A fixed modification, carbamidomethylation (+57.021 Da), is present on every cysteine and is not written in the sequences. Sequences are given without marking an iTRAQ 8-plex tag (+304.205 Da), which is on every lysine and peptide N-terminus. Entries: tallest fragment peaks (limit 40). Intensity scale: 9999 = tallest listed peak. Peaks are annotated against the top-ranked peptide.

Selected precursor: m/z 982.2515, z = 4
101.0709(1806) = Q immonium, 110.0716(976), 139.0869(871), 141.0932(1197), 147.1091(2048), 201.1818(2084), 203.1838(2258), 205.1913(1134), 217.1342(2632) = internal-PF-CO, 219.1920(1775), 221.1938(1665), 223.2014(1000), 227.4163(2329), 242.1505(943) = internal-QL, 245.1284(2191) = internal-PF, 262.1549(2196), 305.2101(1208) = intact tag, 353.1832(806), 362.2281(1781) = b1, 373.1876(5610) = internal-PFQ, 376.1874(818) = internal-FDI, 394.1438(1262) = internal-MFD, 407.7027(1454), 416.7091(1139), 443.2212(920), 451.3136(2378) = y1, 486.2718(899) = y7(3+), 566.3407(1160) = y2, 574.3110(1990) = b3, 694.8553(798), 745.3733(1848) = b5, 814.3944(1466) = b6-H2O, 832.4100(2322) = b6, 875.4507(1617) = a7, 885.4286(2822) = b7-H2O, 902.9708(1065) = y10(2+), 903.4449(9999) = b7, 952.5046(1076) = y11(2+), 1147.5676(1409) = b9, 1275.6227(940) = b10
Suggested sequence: GPN(deam)GNSAPFQLQMFDIVCSTSWANKDK
How sure: 85%
Calculated monoisotopic mass: 3924.9907 Da
Precursor error: -3.5 ppm
Bonds covered: 12 of 26
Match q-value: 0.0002
Stretches of unproven order: P2-N3, G4-N5, P8-F9, L11-I16, C18-T20, S21-K25

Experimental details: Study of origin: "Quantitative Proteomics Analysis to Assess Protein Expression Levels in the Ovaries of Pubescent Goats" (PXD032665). Biological source: Capra hircus. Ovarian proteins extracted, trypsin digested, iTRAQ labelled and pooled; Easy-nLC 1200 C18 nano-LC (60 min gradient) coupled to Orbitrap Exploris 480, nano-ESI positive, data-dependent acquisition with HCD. The sample: strain: Anhui white goat; material: ovary; itraq mix: prepubertal and pubertal ovaries. The digestion used trypsin.